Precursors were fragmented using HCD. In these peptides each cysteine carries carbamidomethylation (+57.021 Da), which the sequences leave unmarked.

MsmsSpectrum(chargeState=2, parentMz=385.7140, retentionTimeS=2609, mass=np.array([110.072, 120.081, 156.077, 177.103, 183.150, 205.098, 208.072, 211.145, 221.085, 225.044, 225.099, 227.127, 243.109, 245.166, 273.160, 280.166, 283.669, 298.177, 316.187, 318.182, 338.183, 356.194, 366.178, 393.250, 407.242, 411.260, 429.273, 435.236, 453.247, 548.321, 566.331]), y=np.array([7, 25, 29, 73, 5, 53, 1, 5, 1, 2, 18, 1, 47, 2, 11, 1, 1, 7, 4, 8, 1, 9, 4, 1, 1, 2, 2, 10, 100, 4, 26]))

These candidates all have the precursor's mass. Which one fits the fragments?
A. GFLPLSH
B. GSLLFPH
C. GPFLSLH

Select A (GFLPLSH). The matched b and y ions number 9 for A, 1 for B and 2 for C.

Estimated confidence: 0.99
Labelled peaks: 156.077 = y1, 243.109 = y2, 356.194 = y3, 453.247 = y4, 227.127 = y4²⁺, 566.331 = y5, 283.669 = y5²⁺, 205.098 = b2, 318.182 = b3, 225.099 = y2-H2O, 338.183 = y3-H2O, 435.236 = y4-H2O, 548.321 = y5-H2O, 177.103 = a2, 183.150 = internal-LP-CO, 211.145 = internal-LP, 280.166 = internal-PLS-H2O, 298.177 = internal-PLS, 411.260 = internal-LPLS, 110.072 = immonium H, 120.081 = immonium F